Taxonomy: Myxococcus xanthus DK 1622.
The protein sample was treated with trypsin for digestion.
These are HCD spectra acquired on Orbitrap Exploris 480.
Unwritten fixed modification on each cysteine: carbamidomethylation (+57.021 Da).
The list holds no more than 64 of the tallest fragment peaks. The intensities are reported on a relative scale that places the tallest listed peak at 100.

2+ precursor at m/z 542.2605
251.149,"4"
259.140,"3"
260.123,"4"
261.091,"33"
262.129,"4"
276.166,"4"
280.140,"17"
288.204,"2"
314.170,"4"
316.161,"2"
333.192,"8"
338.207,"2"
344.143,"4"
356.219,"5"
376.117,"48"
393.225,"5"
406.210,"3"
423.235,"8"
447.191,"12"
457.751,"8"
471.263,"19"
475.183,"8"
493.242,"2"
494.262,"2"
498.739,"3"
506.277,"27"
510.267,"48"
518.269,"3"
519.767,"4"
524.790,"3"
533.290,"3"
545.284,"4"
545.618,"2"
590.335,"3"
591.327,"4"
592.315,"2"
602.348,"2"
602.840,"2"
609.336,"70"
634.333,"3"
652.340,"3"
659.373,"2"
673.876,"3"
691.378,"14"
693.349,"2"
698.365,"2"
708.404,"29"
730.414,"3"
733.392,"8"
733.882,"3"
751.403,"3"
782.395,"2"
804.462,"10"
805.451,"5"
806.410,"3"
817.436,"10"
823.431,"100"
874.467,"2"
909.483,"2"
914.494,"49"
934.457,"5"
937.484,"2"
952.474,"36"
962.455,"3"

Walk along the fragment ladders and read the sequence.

The precursor sits at m/z 542.2605 with charge 2+, so the neutral mass is 1082.506 Da.

y ions read from the C-terminal end; the starting point is water plus a proton (19.018):
y2 276.166: +257.148 = a gap, perhaps E + K, or R + T
y3 423.235: +147.069 = F
y4 510.267: +87.032 = S
y5 609.336: +99.069 = V
y6 708.404: +99.068 = V
y7 823.431: +115.027 = D
y8 952.474: +129.043 = E
Subtract the last y ion from the whole peptide (MH+): 131.04 = M

b ladder, read from the N-terminal end, beginning with a proton (1.007):
b2 261.091: +260.084 = a gap, perhaps E + M
b3 376.117: +115.026 = D
b4 475.183: +99.066 = V

That gives MEDVVSF[gap 257.148]; these steps do not settle the rest.

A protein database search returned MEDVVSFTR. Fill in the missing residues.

The gap of 257.148 is TR, calculated 257.149.
Its calculated mass is 1082.507 Da, and the precursor gives 1082.506.

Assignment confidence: near certain
Identified fragments:
259.140 y(2)-NH3
261.091 b(2)
276.166 y(2)
314.170 int DVV
344.143 int EDV
376.117 b(3)
406.210 y(3)-NH3
423.235 y(3)
447.191 a(4)
475.183 b(4)
493.242 y(4)-NH3
510.267 y(4)
591.327 y(5)-H2O
592.315 y(5)-NH3
609.336 y(5)
691.378 y(6)-NH3
708.404 y(6)
806.410 y(7)-NH3
823.431 y(7)
934.457 y(8)-H2O
952.474 y(8)